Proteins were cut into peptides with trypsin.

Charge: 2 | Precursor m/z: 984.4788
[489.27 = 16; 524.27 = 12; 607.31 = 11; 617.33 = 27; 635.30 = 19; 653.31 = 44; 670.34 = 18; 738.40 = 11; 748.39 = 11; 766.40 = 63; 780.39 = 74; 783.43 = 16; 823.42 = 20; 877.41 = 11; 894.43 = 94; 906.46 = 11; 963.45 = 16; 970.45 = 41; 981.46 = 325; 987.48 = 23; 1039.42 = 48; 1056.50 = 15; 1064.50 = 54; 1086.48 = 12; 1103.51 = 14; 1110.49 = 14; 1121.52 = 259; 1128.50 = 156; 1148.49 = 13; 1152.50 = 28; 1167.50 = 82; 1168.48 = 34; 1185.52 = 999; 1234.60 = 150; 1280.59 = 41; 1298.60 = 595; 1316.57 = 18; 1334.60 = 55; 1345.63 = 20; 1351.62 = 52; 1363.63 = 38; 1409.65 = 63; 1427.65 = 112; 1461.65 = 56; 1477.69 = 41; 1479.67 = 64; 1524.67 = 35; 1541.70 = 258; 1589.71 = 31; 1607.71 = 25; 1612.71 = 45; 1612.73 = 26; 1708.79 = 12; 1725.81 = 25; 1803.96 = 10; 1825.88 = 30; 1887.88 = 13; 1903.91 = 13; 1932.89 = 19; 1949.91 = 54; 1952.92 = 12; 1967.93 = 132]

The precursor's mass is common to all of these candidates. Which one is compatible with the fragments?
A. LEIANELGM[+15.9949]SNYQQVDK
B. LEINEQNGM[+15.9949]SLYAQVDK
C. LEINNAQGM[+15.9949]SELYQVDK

Best fit: A
Matched b and y ions per candidate: 17 for A, 5 for B and 5 for C.

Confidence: high, 99%
Peak assignments:
y4: 489.27
b5-NH3: 524.27
y5: 617.33
b6-NH3: 653.31
b6: 670.34
b7-NH3: 766.40
y6: 780.39
b7: 783.43
b8-NH3: 823.42
y7-NH3: 877.41
y7: 894.43
y8-H2O: 963.45
b9-NH3: 970.45
y8: 981.46
b9: 987.48
b10-H2O: 1056.50
y9-CH4SO: 1064.50
y9-H2O: 1110.49
y10-CH4SO: 1121.52
y9: 1128.50
y10-NH3: 1168.48
y10: 1185.52
y11-CH4SO: 1234.60
y11-H2O: 1280.59
y11: 1298.60
b12-NH3: 1334.60
b12: 1351.62
y12-H2O: 1409.65
y12: 1427.65
y13-CH4SO: 1477.69
b13: 1479.67
y13-NH3: 1524.67
y13: 1541.70
b14-H2O: 1589.71
y14: 1612.73
y15-NH3: 1708.79
y15: 1725.81
p: 1967.93